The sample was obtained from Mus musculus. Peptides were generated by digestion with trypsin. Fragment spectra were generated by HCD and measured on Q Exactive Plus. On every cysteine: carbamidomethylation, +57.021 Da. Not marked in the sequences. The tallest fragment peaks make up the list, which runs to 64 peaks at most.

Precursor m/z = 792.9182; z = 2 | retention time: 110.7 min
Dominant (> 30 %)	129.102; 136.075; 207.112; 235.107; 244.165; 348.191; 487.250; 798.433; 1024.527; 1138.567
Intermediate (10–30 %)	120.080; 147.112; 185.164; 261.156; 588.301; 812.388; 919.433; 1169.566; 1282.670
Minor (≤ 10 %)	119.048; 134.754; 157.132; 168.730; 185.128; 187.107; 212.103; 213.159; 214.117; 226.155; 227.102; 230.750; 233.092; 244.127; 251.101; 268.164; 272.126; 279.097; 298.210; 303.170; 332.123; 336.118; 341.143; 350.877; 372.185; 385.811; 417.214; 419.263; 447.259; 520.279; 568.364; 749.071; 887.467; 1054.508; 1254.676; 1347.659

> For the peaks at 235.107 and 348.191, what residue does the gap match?
They sit 113.084 apart, and that matches leucine or isoleucine (L/I) (residue mass 113.084).

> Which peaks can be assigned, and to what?
147.112 y1, 261.156 y2, 487.250 y4, 588.301 y5, 798.433 y7, 1024.527 y9, 1138.567 y10, 235.107 b2, 348.191 b3, 447.259 b4, 129.102 y1-H2O, 244.127 y2-NH3, 372.185 y3-H2O, 207.112 a2, 419.263 a4, 185.164 internal-LV-CO, 212.103 internal-NP, 213.159 internal-LV, 214.117 internal-VN, 227.102 internal-PE, 341.143 internal-NPE, 120.080 Imm-F

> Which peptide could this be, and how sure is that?
SFLVNPEPLTPENK [0.99]

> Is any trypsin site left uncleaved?
The peptide contains none.

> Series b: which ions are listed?
b2, b3 and b4.

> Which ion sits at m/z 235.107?
The annotation at m/z 235.107 is b2, which stands for the first 2 residues (SF), charge 1+.